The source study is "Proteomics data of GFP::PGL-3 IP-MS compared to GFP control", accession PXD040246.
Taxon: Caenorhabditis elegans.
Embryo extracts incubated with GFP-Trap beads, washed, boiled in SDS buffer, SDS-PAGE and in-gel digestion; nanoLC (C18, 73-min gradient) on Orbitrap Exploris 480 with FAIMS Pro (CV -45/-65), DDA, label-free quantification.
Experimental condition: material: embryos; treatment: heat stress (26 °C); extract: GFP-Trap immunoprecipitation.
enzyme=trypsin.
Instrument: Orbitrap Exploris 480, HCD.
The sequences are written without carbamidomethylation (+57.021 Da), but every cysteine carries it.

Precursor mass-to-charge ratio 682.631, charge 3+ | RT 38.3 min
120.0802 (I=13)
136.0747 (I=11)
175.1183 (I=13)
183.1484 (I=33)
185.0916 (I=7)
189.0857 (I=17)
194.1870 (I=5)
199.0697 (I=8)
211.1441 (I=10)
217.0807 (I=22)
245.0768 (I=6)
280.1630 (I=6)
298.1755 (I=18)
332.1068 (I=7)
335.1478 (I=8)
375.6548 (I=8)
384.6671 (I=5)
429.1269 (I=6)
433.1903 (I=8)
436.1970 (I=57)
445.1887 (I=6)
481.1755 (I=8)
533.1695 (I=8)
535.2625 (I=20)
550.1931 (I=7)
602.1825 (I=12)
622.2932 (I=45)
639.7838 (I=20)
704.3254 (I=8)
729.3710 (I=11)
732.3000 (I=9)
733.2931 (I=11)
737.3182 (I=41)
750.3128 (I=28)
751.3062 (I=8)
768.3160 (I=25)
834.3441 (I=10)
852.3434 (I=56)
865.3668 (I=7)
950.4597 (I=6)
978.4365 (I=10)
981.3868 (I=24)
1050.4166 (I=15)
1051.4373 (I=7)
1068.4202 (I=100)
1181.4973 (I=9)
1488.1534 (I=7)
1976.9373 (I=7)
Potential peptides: {"FGM(ox)ESLSPISEDDSVTCR": "high"}
Modifications: oxidation on M3 | Molecular formula: C83H132N22O34S2 | Calculated monoisotopic mass: 2044.8718 Da | Matched intensity: 84% | Bond coverage: 12 of 17 | From protein: Laminin-like protein epi-1 (epi-1, Q21313) | Residues: 196-213 | Taxon: Caenorhabditis elegans | Observed mass: 2044.871 Da | Residues whose order the peaks leave open: F1-E4, S5-S7
Identified fragments:
120.0802 (I=13) F immonium
136.0747 (I=11) n/a
175.1183 (I=13) y(1)
183.1484 (I=33) PI-CO internal
185.0916 (I=7) SP internal
189.0857 (I=17) ES-CO internal
194.1870 (I=5) n/a
199.0697 (I=8) ES-H2O internal
211.1441 (I=10) PI internal
217.0807 (I=22) ES internal
245.0768 (I=6) ED internal
280.1630 (I=6) LSP-H2O internal
298.1755 (I=18) LSP internal
332.1068 (I=7) SED internal
335.1478 (I=8) y(2)
375.6548 (I=8) n/a
384.6671 (I=5) n/a
429.1269 (I=6) n/a
433.1903 (I=8) n/a
436.1970 (I=57) y(3)
445.1887 (I=6) ISED internal
481.1755 (I=8) b(4)
533.1695 (I=8) n/a
535.2625 (I=20) y(4)
550.1931 (I=7) b(5)-H2O
602.1825 (I=12) n/a
622.2932 (I=45) y(5)
639.7838 (I=20) y(11)++
704.3254 (I=8) b(7)-CH4SO
729.3710 (I=11) n/a
732.3000 (I=9) n/a
733.2931 (I=11) n/a
737.3182 (I=41) y(6)
750.3128 (I=28) b(7)-H2O
751.3062 (I=8) n/a
768.3160 (I=25) b(7)
834.3441 (I=10) y(7)-H2O
852.3434 (I=56) y(7)
865.3668 (I=7) b(8)
950.4597 (I=6) a(9)
978.4365 (I=10) b(9)
981.3868 (I=24) y(8)
1050.4166 (I=15) y(9)-H2O
1051.4373 (I=7) n/a
1068.4202 (I=100) y(9)
1181.4973 (I=9) y(10)
1488.1534 (I=7) n/a
1976.9373 (I=7) n/a